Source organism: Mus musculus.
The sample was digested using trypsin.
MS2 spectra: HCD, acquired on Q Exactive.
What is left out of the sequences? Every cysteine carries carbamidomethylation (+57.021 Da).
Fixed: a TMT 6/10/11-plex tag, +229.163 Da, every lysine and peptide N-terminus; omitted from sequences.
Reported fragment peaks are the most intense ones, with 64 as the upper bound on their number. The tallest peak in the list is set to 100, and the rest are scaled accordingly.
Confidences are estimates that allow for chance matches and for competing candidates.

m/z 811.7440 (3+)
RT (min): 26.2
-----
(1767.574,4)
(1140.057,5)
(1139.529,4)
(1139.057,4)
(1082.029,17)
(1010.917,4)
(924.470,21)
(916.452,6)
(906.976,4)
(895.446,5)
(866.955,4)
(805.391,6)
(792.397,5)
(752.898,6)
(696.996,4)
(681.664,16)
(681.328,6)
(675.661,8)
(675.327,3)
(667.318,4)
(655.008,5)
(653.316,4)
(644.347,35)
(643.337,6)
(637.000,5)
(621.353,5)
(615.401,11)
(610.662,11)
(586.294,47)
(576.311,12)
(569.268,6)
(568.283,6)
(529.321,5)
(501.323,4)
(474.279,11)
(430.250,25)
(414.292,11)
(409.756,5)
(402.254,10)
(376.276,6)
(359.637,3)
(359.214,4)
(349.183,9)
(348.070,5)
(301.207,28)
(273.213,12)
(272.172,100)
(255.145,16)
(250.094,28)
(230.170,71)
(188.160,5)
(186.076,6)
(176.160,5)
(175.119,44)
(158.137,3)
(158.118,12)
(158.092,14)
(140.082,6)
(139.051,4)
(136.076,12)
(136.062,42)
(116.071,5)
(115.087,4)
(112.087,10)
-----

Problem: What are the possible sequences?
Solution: AEVDTESGEKVEDQGEPR
Confidence: 99%

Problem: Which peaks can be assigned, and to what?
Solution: imm. R-NH3 (112.087), y1-NH3 (158.092), y1 (175.119), whole tag (230.170), y2-NH3 (255.145), y2 (272.172), a1 (273.213), b1 (301.207), a2 (402.254), b2 (430.250), a3 (501.323), b3 (529.321), y5-H2O (568.283), y5-NH3 (569.268), y5 (586.294), b4 (644.347), b10²⁺ (752.898), b12²⁺ (866.955), y14²⁺ (895.446), b13²⁺ (924.470)

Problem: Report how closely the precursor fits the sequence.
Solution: theoretical_mz=811.7430; error=+1.2 ppm.